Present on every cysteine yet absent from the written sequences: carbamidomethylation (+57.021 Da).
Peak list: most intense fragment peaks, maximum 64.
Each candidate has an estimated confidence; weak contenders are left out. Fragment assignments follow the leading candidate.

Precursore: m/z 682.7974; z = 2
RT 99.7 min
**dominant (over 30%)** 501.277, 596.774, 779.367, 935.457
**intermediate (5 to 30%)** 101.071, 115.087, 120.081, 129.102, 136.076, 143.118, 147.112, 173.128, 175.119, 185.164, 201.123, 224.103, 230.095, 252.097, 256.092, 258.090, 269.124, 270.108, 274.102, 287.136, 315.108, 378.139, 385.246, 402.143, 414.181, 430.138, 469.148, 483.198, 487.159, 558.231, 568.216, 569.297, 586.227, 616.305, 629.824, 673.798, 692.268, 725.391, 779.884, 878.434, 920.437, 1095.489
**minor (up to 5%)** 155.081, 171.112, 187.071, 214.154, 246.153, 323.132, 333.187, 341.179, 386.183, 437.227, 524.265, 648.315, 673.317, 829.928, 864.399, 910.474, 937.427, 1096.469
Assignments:
m/z 175.119: y1
m/z 246.153: y2
m/z 333.187: y3
m/z 501.277: y5
m/z 616.305: y6
m/z 779.367: y7
m/z 878.434: y8
m/z 935.457: y9
m/z 1095.489: y10
m/z 596.774: y11++
m/z 270.108: b3
m/z 430.138: b4
m/z 487.159: b5
m/z 586.227: b6
m/z 252.097: b3-H2O
m/z 469.148: b5-H2O
m/z 568.216: b6-H2O
m/z 402.143: a4
m/z 558.231: a6
m/z 673.798: p-H2O++
m/z 155.081: internal GP
m/z 230.095: internal PC-CO
m/z 258.090: internal PC
m/z 414.181: internal PCGV
m/z 692.268: internal PCGVYD
m/z 136.076: Imm-Y
Proposed peptide: DGPCGVYDPASAR
Reliability: 99%
PTMs: only the fixed ones | Calculated monoisotopic mass: 1363.5827 Da | Precursor mass error: -1.8 ppm | Neutral mass: 1363.580 Da | Residues whose order the peaks leave open: D1-G2, P9-A10

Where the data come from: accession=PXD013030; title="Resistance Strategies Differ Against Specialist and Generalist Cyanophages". Protease used: trypsin. Spectra were acquired by HCD fragmentation; the instrument was Q Exactive.